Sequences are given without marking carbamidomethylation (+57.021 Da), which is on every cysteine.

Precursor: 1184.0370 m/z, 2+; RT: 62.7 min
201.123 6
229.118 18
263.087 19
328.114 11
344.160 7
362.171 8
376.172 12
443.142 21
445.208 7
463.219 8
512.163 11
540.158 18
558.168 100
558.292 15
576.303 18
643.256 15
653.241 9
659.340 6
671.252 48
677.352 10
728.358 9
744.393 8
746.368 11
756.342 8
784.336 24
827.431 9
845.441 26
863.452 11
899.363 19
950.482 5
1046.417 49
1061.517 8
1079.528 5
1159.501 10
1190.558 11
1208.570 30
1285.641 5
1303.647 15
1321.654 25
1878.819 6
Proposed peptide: TPYTITSVSEELPDDDDIIDE (very strong, 99%)
Modified residues: none
Formula: C101H155N21O44
Precursor mass error: +2.4 ppm
Cleavages seen: 12 of 20
Order not shown by the fragments: T1-Y3, S7-V8, P13-D17, D20-E21
Fragment annotation: int. DI-CO 201.123; int. DI 229.118; y2 263.087; int. PDD 328.114; b3-H2O 344.160; b3 362.171; y3 376.172; int. PDDD 443.142; b4-H2O 445.208; b4 463.219; int. PDDDD 558.168; b5-H2O 558.292; b5 576.303; b6-H2O 659.340; int. PDDDDI 671.252; b6 677.352; b7-H2O 746.368; b8-H2O 845.441; b8 863.452; b9 950.482; y9 1046.417; b10-H2O 1061.517; b10 1079.528; y10 1159.501; b11-H2O 1190.558; b11 1208.570; b12-H2O 1303.647; b12 1321.654; b17 1878.819

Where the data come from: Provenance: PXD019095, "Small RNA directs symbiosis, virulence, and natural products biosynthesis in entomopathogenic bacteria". The sample was prepared from Photorhabdus laumondii. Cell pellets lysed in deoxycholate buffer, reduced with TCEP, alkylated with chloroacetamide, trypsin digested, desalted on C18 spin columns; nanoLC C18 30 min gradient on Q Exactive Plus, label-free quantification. The digesting enzyme was trypsin.